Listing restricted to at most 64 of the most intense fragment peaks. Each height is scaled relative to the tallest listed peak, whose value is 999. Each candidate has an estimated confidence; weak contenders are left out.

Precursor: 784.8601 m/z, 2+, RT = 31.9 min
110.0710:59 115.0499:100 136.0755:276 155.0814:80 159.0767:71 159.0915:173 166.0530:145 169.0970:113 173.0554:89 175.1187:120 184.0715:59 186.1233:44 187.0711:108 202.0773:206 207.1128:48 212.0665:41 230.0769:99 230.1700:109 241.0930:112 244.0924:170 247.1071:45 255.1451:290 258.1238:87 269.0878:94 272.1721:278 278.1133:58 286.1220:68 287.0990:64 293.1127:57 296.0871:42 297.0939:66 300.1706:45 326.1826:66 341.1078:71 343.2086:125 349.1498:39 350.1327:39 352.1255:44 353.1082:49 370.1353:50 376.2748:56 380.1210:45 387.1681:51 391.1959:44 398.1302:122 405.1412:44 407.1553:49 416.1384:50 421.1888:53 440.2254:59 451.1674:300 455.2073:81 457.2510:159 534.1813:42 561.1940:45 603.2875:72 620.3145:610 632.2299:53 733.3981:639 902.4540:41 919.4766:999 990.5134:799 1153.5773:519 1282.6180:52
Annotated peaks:
y7: 919.4766
y8: 990.5134
y6: 733.3981
y5: 620.3145
y9: 1153.5773
y2-NH3: 255.1451
y2: 272.1721
Y immonium: 136.0755
W immonium: 159.0915
internal GGE: 244.0924
y4: 457.2510
y3: 343.2086
b5-H2O: 398.1302
y1: 175.1187
internal AP: 169.0970
internal GE: 187.0711
internal GG: 115.0499
b3: 230.0769
b4-H2O: 269.0878
b2: 173.0554
internal AW: 258.1238
y5-NH3: 603.2875
internal GE-CO: 159.0767
y3-NH3: 326.1826
b4: 287.0990
y4-NH3: 440.2254
internal YN: 278.1133
internal EY: 293.1127
b7-H2O: 632.2299
internal YAW: 421.1888
y10: 1282.6180
b5: 416.1384
internal GGEY: 407.1553
internal WI: 300.1706
b6-H2O: 561.1940
internal IYN: 391.1959
b3-H2O: 212.0665
y7-NH3: 902.4540
internal GEY: 350.1327
internal YNA: 349.1498
Peptide: GDGGEYAWIYNAPR (0.99)
Precursor mass error: +0.1 ppm | Intensity explained: 78% | Bond coverage: 12 of 13 | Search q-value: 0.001

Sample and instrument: The sample material stems from Chryseobacterium sp. P567. Cells lysed in 8 M urea/1% SDS with sonication, BCA quantified, reduced, alkylated, digested; peptides TMT-labelled, pooled, fractionated by high-pH C18 UPLC; fractions analysed on Orbitrap Exploris 480. The protease used was trypsin. Fragmentation: HCD; instrument: Orbitrap Exploris 480.